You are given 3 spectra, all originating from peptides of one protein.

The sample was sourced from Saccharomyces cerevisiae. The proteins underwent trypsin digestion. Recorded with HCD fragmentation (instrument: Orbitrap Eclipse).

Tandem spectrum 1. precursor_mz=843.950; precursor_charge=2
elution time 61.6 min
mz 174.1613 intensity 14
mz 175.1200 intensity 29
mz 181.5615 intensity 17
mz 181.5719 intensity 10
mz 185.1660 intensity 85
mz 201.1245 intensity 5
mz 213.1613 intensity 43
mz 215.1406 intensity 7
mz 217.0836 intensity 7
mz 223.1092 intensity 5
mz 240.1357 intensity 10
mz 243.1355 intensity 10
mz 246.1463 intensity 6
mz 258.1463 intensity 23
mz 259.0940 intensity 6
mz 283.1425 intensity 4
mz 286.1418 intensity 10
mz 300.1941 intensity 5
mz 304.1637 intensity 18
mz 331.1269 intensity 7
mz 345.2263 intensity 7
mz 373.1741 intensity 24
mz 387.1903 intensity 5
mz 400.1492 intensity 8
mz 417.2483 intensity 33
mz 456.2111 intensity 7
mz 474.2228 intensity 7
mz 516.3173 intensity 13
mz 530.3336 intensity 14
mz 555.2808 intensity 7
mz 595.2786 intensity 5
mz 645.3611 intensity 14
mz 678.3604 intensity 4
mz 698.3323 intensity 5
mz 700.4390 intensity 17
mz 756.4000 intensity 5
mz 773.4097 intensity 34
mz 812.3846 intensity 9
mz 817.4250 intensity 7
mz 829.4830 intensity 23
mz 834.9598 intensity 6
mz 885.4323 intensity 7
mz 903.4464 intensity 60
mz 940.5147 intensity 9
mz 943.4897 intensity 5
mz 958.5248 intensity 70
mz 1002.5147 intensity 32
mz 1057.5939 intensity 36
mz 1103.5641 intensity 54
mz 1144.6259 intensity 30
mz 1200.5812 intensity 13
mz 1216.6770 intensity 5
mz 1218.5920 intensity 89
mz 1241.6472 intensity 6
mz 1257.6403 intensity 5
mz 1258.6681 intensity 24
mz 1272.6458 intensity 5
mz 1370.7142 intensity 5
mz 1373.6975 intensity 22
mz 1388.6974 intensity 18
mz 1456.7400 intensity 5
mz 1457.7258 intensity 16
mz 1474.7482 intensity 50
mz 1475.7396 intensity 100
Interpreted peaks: 175.1200 is y1; 304.1637 is y2; 417.2483 is y3; 530.3336 is y4; 700.4390 is y5; 829.4830 is y6; 958.5248 is y7; 1057.5939 is y8; 1144.6259 is y9; 1258.6681 is y10; 1373.6975 is y11; 1474.7482 is y12; 213.1613 is b2; 940.5147 is y7-H2O; 1241.6472 is y10-NH3; 1456.7400 is y12-H2O; 1457.7258 is y12-NH3; 185.1660 is a2; 201.1245 is internal VT; 215.1406 is internal LE-CO; 217.0836 is internal TD; 243.1355 is internal LE; 259.0940 is internal EE; 331.1269 is internal TDN
Interpretation: LVTDNSVEEK(+42.01)ILER - very strong

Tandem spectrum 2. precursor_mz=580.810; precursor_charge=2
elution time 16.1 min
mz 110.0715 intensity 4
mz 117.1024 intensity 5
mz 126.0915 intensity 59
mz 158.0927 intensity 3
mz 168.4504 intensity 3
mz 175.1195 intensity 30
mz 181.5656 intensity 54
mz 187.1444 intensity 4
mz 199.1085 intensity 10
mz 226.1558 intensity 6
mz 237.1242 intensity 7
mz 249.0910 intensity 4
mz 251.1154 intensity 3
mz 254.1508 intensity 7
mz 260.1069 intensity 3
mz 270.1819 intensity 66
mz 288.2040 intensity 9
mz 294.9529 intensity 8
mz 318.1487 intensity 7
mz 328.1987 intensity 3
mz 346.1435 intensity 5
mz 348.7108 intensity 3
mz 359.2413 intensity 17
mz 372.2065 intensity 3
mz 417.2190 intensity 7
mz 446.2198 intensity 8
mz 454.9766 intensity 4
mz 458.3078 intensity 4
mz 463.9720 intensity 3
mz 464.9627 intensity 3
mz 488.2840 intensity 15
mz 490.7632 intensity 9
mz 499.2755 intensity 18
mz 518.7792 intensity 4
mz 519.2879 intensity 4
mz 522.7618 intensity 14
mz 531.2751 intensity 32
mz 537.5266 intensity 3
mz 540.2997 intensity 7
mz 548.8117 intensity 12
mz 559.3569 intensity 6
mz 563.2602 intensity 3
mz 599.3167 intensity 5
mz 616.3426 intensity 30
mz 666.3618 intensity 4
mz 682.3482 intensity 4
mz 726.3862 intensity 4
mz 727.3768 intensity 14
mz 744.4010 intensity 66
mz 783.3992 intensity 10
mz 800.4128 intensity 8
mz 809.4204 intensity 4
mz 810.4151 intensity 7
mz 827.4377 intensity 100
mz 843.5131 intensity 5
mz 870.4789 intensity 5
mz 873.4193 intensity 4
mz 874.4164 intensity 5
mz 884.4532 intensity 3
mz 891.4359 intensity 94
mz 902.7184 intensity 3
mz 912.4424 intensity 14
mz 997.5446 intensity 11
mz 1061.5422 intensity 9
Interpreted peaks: 175.1195 is y1; 288.2040 is y2; 359.2413 is y3; 488.2840 is y4; 616.3426 is y5; 744.4010 is y6; 891.4359 is y7; 446.2198 is y7(2+); 1061.5422 is y8; 531.2751 is y8(2+); 270.1819 is b2; 417.2190 is b3; 873.4193 is b7; 158.0927 is y1-NH3; 599.3167 is y5-NH3; 726.3862 is y6-H2O; 727.3768 is y6-NH3; 827.4377 is y7-CH4SO; 874.4164 is y7-NH3; 997.5446 is y8-CH4SO; 499.2755 is y8-CH4SO(2+); 522.7618 is y8-NH3(2+); 809.4204 is b7-CH4SO; 548.8117 is p-CH4SO(2+); 318.1487 is internal K(+42.01)M(+15.99); 126.0915 is immonium K(ac)-NH3
Interpretation: VK(+42.01)M(+15.99)QQEALR - very strong

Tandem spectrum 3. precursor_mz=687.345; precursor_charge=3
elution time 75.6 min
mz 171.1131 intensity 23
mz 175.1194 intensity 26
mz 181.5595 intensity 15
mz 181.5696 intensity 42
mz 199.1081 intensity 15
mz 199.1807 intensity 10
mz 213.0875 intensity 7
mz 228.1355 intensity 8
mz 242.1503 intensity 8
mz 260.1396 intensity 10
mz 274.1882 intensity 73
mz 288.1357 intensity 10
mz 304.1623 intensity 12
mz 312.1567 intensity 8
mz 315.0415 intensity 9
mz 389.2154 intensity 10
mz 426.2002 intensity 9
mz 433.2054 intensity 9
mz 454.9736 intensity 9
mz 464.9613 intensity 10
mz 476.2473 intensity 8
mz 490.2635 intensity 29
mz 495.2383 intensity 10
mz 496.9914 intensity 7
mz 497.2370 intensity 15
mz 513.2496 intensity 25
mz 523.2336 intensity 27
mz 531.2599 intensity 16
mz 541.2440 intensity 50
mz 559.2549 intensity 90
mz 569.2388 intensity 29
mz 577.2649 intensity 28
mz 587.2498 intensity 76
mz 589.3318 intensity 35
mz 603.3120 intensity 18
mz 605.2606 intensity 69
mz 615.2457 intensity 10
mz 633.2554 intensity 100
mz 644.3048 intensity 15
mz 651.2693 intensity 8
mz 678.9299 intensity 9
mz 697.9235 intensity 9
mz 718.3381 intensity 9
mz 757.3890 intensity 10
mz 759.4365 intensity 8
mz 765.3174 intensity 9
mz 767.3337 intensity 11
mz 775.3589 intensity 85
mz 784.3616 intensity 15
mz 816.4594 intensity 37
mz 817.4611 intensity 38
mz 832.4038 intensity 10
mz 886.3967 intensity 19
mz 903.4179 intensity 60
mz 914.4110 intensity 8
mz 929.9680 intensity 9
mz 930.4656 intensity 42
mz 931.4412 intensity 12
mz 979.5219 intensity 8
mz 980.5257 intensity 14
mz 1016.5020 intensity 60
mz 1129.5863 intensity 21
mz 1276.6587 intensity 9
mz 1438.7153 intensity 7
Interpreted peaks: 175.1194 is y1; 304.1623 is y2; 433.2054 is y3; 603.3120 is y4; 718.3381 is y5; 775.3589 is y6; 903.4179 is y7; 1016.5020 is y8; 1129.5863 is y9; 1276.6587 is y10; 288.1357 is b2; 784.3616 is b7; 931.4412 is b8; 886.3967 is y7-NH3; 767.3337 is b7-NH3; 914.4110 is b8-NH3; 260.1396 is a2; 312.1567 is internal PDV; 426.2002 is internal PDVN; 497.2370 is internal PDVNA; 644.3048 is internal PDVNAF
Interpretation: WTPDVNAFILQGDK(+42.01)EER - very strong

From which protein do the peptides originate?
ISWI chromatin-remodeling complex ATPase ISW1 (ISW1, P38144).

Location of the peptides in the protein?
WTPDVNAFILQGDKEER (267-283), LVTDNSVEEKILER (626-639), VKMQQEALR (957-965).

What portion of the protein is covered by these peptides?
The peptides include 40 of the 1129 residues of the protein (4%).